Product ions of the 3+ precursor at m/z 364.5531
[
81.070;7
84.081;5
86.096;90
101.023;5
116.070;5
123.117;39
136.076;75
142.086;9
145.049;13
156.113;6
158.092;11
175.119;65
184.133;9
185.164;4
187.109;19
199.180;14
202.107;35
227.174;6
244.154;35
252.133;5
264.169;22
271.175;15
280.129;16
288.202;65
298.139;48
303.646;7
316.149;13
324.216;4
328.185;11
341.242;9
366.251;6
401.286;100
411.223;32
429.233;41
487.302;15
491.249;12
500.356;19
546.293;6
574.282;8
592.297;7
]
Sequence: EK[Carboxymethyl]IYVLLR (75%)
Observed mass: 1090.637 Da
Fragment ions:
- y1 +R, 175.119
- y2 +L, 288.202
- y3 +L, 401.286
- y4 +V, 500.356
- b2 +EK[Carboxymethyl], 316.149
- b3 +I, 429.233
- b4 +Y, 592.297
- y1-NH3, 158.092
- y2-NH3, 271.175
- b2-H2O, 298.139
- b3-H2O, 411.223
- b4-H2O, 574.282
- internal LL-CO, 199.180
- internal LL, 227.174
- L/I immonium, 86.096
- Y immonium, 136.076

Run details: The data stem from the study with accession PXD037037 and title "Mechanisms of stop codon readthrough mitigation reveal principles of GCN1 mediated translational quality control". Species listed for the study: Caenorhabditis elegans and Homo sapiens. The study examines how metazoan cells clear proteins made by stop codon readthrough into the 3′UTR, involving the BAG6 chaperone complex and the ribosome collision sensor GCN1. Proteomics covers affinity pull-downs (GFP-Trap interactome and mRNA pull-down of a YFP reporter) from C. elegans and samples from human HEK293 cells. The proteins were cleaved with trypsin. Setup: Q Exactive HF, HCD.